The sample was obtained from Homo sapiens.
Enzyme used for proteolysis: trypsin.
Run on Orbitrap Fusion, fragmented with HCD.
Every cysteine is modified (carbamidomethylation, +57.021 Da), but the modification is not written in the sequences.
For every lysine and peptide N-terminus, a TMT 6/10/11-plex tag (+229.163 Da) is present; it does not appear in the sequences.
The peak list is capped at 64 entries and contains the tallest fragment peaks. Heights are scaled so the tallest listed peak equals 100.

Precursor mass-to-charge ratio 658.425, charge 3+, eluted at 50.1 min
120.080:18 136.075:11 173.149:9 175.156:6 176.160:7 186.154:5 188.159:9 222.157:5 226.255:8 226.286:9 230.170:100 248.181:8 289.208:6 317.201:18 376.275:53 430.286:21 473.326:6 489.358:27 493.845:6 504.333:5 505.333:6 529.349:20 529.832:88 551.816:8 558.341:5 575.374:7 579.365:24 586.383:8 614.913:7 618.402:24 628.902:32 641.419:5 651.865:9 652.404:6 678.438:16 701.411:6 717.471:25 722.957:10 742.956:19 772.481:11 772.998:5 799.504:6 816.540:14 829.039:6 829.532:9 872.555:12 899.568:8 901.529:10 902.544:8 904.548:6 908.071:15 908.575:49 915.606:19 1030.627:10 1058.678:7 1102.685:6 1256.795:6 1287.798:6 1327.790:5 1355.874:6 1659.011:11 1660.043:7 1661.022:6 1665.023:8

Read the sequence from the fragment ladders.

Taking the precursor at m/z 658.425 with its charge of 3+, we get a neutral mass of 1972.253 Da.

y series from the C-terminal end, starting value H2O + H+ (19.018):
y1 376.275: +357.257 = K(+229.16)
y2 489.358: +113.083 = L/I
y3 618.402: +129.044 = E
y4 717.471: +99.069 = V
y5 816.540: +99.069 = V
y6 915.606: +99.066 = V
y7 1030.627: +115.021 = D
Step from the last y ion to MH+: 942.63 = an unassigned stretch

b series, read from the N-terminus, beginning at a proton (1.007):
b1 317.201: +316.194 = S with the terminal +229.16
b2 430.286: +113.085 = L/I
b3 529.349: +99.063 = V
b4 586.383: +57.034 = G
b6 1058.678: +472.295 = a gap that fits D + K(+229.16) (order open)
b8 1256.795: +198.117 = a gap that fits P + T, or V + V (order open)
b9 1355.874: +99.079 = V
Delta mass, final b ion to full peptide (MH+ minus water): 599.38 = an unassigned stretch

Given the precursor mass, the b ion at 586.383 and the y ion at 1030.627 break bonds that are 357.26 apart: K(+229.16)

Assigned peptide SLVGKDVVVELK, theoretical mass 1972.254 Da. The steps do not tell L from I, so the letters chosen there are not shown by the ladders.

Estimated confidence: 0.99
Peak annotations:
| m/z | ion |
|---|---|
| 230.170 | cleaved tag |
| 289.208 | a1 |
| 317.201 | b1 |
| 376.275 | y1 |
| 430.286 | b2 |
| 489.358 | y2 |
| 529.349 | b3 |
| 529.832 | b6 2+ |
| 579.365 | b7 2+ |
| 586.383 | b4 |
| 618.402 | y3 |
| 628.902 | b8 2+ |
| 678.438 | b9 2+ |
| 717.471 | y4 |
| 722.957 | y9 2+ |
| 742.956 | b10 2+ |
| 772.481 | y10 2+ |
| 799.504 | b11 2+ |
| 816.540 | y5 |
| 829.039 | y11 2+ |
| 915.606 | y6 |
| 1030.627 | y7 |
| 1058.678 | b6 |
| 1256.795 | b8 |
| 1355.874 | b9 |